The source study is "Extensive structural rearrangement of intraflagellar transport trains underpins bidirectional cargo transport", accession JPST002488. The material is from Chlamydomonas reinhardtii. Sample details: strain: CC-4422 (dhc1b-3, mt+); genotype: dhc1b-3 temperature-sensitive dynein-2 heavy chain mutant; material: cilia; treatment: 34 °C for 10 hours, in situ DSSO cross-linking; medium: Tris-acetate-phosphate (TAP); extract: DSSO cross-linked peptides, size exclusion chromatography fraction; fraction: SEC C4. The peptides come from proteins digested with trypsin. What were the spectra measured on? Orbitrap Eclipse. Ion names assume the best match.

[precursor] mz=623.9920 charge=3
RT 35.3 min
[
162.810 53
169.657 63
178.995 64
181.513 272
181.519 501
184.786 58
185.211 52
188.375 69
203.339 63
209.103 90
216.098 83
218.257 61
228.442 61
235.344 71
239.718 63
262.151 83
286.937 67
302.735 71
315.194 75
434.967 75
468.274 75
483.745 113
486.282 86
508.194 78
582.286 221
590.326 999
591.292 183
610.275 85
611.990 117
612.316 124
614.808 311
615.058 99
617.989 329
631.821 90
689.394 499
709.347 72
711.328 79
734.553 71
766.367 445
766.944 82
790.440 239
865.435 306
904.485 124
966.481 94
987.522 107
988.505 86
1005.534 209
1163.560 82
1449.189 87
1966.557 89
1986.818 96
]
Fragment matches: 262.151 (y2 +SR), 590.326 (y6), 689.394 (y7 +V), 790.440 (y8 +T), 904.485 (y9 +N), 1005.534 (y10 +T), 209.103 (b2 +AH), 610.275 (b6), 709.347 (b7 +V), 766.367 (b8 +G), 865.435 (b9 +V), 966.481 (b10 +T), 483.745 (b10^2), 591.292 (b12^2 +NT), 987.522 (y10-H2O), 988.505 (y10-NH3), 1163.560 (b12-H2O), 582.286 (b12-H2O^2), 631.821 (b13-H2O^2), 617.989 (precursor-H2O^3), 216.098 (int(TN))
Ranked matches:
1. AHGALC[Carbamidomethyl]VGVTNTVGSAISR	99%
PTMs: carbamidomethylation on C6
Elemental formula: C77H132N26O26S
Calculated mass: 1868.9527 Da
Precursor error: +0.8 ppm
Explained intensity: 59%
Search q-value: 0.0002
Protein's organism: Chlamydomonas reinhardtii
Residues whose order the peaks leave open: A1-H2, G3-C6, G14-I17, S18-R19